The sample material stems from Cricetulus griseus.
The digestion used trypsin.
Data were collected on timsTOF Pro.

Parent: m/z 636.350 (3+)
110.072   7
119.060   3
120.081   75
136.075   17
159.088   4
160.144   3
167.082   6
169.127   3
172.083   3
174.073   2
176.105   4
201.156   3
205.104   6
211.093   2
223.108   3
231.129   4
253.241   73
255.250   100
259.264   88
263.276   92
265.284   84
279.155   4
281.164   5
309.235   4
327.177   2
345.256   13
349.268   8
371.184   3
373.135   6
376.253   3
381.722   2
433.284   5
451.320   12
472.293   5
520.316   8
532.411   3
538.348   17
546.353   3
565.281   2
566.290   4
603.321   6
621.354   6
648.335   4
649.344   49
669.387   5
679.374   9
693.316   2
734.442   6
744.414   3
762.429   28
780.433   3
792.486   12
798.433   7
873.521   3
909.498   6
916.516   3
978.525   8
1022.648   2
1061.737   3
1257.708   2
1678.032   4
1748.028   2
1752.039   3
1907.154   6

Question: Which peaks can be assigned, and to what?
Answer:
451.320: y1 +K(+304.21)
538.348: y2 +S
669.387: y3 +M
798.433: y4 +E
376.253: b1 +(+304.21)-A
649.344: b4 +GSE
762.429: b5 +I
909.498: b6 +F
780.433: y4-H2O
744.414: b5-H2O
978.525: b7-H2O
621.354: a4
120.081: imm F

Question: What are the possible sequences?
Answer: (+304.21)-AGSEIFSLEMSK(+304.21) (prob. 0.99)

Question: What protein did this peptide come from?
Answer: RuvB-like helicase (I79_016646, G3HZY1), residues 86 to 97 (shared; other genes: 1).

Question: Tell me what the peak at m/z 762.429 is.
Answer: m/z 762.429 = b5; the first 5 residues (AGSEI), charge 1+.